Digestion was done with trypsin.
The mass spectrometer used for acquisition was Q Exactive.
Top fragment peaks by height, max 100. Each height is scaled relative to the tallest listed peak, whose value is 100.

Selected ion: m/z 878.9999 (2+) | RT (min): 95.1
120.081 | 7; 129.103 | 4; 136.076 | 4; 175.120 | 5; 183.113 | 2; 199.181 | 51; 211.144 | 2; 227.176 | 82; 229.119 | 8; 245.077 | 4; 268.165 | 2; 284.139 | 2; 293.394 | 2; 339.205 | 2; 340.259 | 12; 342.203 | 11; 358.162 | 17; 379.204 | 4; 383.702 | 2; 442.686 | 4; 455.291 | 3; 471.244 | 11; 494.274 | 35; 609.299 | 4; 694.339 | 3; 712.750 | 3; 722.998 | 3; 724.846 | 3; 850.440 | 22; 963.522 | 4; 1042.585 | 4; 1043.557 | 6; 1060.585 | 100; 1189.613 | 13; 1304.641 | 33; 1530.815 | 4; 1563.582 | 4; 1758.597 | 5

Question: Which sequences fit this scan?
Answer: ILLLDEPLGALDAFTR
How sure: 99%
Lower-ranked matches: -

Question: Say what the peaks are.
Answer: y1 175.120, y4 494.274, y5 609.299, y8 850.440, y9 963.522, y10 1060.585, y11 1189.613, y12 1304.641, y14 1530.815, b2 227.176, b3 340.259, y10-18 1042.585, y10-17 1043.557, a2 199.181, int. PL 211.144, int. LD 229.119, int. DE 245.077, int. PLG 268.165, int. PLGA 339.205, int. LLD 342.203, int. LDE 358.162, int. LLDE 471.244, immonium F 120.081

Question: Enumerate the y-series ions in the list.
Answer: y1, y4, y5, y8, y9, y10, y11, y12 and y14.